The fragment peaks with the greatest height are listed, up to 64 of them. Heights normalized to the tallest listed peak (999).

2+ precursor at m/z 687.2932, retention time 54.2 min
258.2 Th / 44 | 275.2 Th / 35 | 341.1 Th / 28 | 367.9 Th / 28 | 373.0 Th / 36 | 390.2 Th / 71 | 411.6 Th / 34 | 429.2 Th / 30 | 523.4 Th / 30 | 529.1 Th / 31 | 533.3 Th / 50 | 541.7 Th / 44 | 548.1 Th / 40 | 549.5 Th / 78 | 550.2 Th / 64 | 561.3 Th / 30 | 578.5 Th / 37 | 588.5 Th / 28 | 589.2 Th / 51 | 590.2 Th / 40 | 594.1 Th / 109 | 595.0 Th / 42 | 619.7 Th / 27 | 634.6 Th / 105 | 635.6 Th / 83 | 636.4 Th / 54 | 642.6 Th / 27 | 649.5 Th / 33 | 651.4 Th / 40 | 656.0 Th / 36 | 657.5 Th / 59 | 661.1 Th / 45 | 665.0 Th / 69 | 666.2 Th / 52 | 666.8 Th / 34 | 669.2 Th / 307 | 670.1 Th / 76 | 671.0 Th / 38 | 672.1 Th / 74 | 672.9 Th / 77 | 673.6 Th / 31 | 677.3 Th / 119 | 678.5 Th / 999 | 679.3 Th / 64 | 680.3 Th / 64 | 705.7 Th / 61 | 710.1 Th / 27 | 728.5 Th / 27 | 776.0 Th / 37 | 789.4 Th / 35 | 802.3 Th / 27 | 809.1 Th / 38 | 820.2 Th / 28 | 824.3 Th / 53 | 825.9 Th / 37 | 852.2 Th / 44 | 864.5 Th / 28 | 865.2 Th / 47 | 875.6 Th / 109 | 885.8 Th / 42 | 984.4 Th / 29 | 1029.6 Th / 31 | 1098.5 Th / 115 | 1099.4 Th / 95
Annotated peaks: y_2 +QK 275.2, y_6 677.3, y_7 +F 824.3, y_10 +GGC[Carbamidomethyl] 1098.5, b_5-NH3 533.3, prec-H2O^2+ 678.5
Peptide matches: {"QFGGC[Carbamidomethyl]FESADQK": "firm"}
PTMs: carbamidomethylation on C5; Molecular formula: C58H84N16O21S; Share of listed intensity explained: 31%; Bond coverage: 4 of 11; Neutral mass: 1372.572 Da

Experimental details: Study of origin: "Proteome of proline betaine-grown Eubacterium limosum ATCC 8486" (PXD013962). The biological material was derived from Eubacterium limosum. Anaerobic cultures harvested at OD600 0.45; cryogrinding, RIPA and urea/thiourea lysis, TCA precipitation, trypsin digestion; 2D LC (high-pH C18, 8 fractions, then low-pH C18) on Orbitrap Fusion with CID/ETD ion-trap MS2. Conditions of this sample: strain: ATCC 8486; material: cells; medium: defined medium with 50 mM proline betaine; treatment: growth substrate proline betaine. Protein digestion was performed with trypsin. MS instrument: Orbitrap Fusion. Expect fragment mass errors of up to 0.5 m/z.